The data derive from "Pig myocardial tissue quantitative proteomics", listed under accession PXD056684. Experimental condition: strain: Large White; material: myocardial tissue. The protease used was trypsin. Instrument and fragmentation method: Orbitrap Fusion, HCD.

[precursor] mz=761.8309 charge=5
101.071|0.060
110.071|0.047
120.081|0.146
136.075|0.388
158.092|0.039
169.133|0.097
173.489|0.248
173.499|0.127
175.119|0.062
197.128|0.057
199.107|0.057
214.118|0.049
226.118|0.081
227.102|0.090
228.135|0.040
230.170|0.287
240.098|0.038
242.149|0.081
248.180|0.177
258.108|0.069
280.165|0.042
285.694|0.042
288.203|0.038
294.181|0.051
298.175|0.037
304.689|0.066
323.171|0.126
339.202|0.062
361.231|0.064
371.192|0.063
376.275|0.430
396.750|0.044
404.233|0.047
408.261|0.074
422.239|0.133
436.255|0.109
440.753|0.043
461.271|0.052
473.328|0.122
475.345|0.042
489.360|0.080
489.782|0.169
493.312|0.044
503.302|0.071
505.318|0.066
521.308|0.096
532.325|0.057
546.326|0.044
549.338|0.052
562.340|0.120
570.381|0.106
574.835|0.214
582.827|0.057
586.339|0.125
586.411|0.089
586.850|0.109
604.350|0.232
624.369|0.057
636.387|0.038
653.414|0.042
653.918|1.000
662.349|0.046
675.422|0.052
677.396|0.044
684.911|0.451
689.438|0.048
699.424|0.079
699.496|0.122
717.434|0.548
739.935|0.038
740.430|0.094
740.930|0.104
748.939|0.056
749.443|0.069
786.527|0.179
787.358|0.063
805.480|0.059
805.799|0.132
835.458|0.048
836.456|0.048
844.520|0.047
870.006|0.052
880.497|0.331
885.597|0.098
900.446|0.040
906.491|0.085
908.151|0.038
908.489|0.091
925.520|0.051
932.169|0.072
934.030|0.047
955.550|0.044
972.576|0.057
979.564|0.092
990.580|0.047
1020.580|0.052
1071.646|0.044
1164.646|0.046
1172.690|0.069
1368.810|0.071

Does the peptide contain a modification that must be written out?
Yes, it bears a TMT 6/10/11-plex tag on the N-terminus and a TMT 6/10/11-plex tag on K28.

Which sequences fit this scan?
{"(+229.16)-SSVTLYVNAPEPPQILQELQPVTVQSGK(+229.16)PAR": "99%"}

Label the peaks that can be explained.
101.071 (immonium Q), 136.075 (immonium Y), 158.092 (y(1)-NH3), 175.119 (y(1)), 230.170 (tag ion), 280.165 (int. PVT-H2O), 298.175 (int. PVT), 323.171 (int. PPQ), 339.202 (int. PQI), 371.192 (int. LQE), 404.233 (b(2)), 436.255 (int. PPQI), 503.302 (b(3)), 549.338 (int. PPQIL), 586.339 (b(4)-H2O), 586.850 (y(9)++), 604.350 (b(4)), 636.387 (y(10)++), 662.349 (int. PEPPQI), 677.396 (int. PPQILQ), 684.911 (y(11)++), 689.438 (a(5)), 699.424 (b(5)-H2O), 717.434 (b(5)), 739.935 (y(12)-H2O++), 740.430 (y(12)-NH3++), 740.930 (y(12)-NH3++ isotope), 748.939 (y(12)++), 749.443 (y(12)++ isotope), 805.480 (y(13)++), 805.799 (y(20)+++), 844.520 (y(6)), 870.006 (y(14)++), 880.497 (b(6)), 925.520 (y(15)-NH3++), 934.030 (y(15)++), 955.550 (y(7)-NH3), 972.576 (y(7)), 979.564 (b(7)), 990.580 (y(16)++), 1071.646 (y(8)), 1164.646 (b(9)), 1172.690 (y(9)), 1368.810 (y(11))

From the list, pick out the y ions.
y1, y6, y7, y8, y9, y10, y11, y12, y13, y14, y15, y16 and y20.